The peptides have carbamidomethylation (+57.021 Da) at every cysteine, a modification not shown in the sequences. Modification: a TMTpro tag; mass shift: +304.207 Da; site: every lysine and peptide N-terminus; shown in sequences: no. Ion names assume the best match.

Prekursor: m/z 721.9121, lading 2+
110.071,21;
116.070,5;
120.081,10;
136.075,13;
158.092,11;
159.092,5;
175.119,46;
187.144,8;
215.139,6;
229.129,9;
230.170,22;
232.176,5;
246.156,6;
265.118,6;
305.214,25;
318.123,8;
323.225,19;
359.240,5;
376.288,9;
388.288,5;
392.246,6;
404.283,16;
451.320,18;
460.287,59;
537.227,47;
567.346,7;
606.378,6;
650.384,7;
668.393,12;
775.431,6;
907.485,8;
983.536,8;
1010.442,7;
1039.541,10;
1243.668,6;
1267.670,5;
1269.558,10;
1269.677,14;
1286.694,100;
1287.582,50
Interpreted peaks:
ion	m/z
y1+	175.119
y2+	246.156
y3+	359.240
y4+	460.287
y7+	775.431
y9+	1039.541
b1+	404.283
b2+	567.346
b3+	668.393
b6+	983.536
y1-NH3+	158.092
y2-NH3+	229.129
b3-H2O+	650.384
a1+	376.288
imm Y	136.075
tag ion	305.214
Candidates:
1. VYTLSDTIAR | 99%
Modifications: only the fixed ones
Molecular formula: C58[13C]7H108N14[15N]2O20
Theoretical neutral mass: 1441.8101 Da
Precursor mass error: -0.3 ppm
From protein: Probable leucine--tRNA ligase, mitochondrial (Lars2, Q8VDC0)
Position in protein: 103-112
Observed mass: 1441.810 Da
Residues whose order the peaks leave open: L4-D6

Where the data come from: The sample originates from Mus musculus. Experimental condition: material: chondrocytes; extract: total protein (unenriched); fraction: 08. Protein digestion was performed with trypsin. For these measurements the instrument was Orbitrap Fusion Lumos.